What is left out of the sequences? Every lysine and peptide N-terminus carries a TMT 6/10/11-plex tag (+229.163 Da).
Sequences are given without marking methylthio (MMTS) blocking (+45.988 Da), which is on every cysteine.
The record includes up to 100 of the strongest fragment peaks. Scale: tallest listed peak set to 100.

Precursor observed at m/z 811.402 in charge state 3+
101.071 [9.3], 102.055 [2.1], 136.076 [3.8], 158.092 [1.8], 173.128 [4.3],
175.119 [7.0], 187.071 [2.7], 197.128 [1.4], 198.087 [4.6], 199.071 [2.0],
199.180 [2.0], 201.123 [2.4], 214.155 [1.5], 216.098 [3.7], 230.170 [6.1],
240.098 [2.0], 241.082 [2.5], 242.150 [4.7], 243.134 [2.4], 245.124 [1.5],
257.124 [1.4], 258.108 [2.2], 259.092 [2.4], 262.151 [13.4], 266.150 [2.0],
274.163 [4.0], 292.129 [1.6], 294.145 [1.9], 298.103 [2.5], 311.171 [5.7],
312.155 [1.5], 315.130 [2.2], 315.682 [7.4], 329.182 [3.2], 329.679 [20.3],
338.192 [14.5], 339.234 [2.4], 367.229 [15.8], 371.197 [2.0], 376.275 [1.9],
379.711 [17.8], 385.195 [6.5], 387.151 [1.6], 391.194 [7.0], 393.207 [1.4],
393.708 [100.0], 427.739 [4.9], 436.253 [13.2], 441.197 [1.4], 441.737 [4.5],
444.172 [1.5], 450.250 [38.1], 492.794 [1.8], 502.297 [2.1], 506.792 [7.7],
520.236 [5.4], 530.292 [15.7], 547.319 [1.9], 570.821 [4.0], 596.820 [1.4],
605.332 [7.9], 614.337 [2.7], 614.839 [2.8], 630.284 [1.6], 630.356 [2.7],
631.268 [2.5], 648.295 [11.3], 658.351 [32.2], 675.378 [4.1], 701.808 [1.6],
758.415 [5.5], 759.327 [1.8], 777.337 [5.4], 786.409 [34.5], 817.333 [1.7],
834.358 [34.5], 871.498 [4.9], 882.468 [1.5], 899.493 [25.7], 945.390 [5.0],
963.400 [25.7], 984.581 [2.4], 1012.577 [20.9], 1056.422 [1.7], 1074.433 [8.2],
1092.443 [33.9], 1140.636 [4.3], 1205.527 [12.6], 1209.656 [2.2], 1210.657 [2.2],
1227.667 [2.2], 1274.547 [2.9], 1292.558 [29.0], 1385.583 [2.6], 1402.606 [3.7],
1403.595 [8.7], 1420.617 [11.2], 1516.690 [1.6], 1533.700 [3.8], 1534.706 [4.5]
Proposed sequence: HYQQLLQSLEQ[+0.9840]GEQEESR
Est. probability: 99%
Modifications: deamidation on Q11 | Calculated monoisotopic mass: 2431.1818 Da | Explained intensity: 88% | Protein: Plectin (Plec, Q9QXS1) | Protein positions: 1109-1126 | Order not shown by the fragments: none
Marked peaks: 175.119 = y1, 262.151 = y2, 391.194 = y3, 520.236 = y4, 648.295 = y5, 777.337 = y6, 834.358 = y7, 963.400 = y8, 1092.443 = y9, 1205.527 = y10, 1292.558 = y11, 1420.617 = y12, 1533.700 = y13, 367.229 = b1, 530.292 = b2, 658.351 = b3, 329.679 = b3(2+), 786.409 = b4, 393.708 = b4(2+), 899.493 = b5, 450.250 = b5(2+), 1012.577 = b6, 506.792 = b6(2+), 1140.636 = b7, 570.821 = b7(2+), 1227.667 = b8, 614.337 = b8(2+), 158.092 = y1-17, 245.124 = y2-17, 630.284 = y5-18, 631.268 = y5-17, 759.327 = y6-18, 817.333 = y7-17, 945.390 = y8-18, 1074.433 = y9-18, 1274.547 = y11-18, 1402.606 = y12-18, 1403.595 = y12-17, 701.808 = y12-18(2+), 385.195 = b4-17(2+), 882.468 = b5-17, 441.737 = b5-17(2+), 1209.656 = b8-18, 605.332 = b8-18(2+), 339.234 = a1, 502.297 = a2, 630.356 = a3, 758.415 = a4, 871.498 = a5, 984.581 = a6, 173.128 = int(SL-28), 187.071 = int(Q[+0.9840]G), 198.087 = int(QS-18), 201.123 = int(SL), 214.155 = int(QL-28), 216.098 = int(QS), 240.098 = int(EQ-18), 241.082 = int(EQ[+0.9840]-18), 242.150 = int(QL), 243.134 = int(LE), 257.124 = int(QQ), 258.108 = int(EQ), 259.092 = int(EQ[+0.9840]), 292.129 = int(YQ), 311.171 = int(LQS-18), 315.130 = int(GEQ), 329.182 = int(LQS), 387.151 = int(EQE), 444.172 = int(Q[+0.9840]GEQ), 101.071 = immonium Q, 102.055 = immonium E, 136.076 = immonium Y, 230.170 = whole tag, 614.839 = b8(2+) isotope, 1210.657 = b8-18 isotope, 1534.706 = y13 isotope

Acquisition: Origin (species): Mus musculus. The study asks how the natural compound Corylin delays aging in mice, using proteome, phosphoproteome and lysine acetylome profiling of quadriceps, kidney and liver from male and female mice. Young, aged, and aged Corylin-treated mice are compared, with samples multiplexed by TMT 10-plex labeling alongside a pooled reference channel. These runs are the phosphoproteome part. Sample details: strain: C57BL/6J; material: quadriceps muscle; extract: TiO2 phosphopeptide enrichment (acetyl-lysine flow-through); sex: female; mixed groups: young, aged, aged + Corylin, pooled reference. Cleavage enzyme: trypsin. The data come from Orbitrap Fusion Lumos.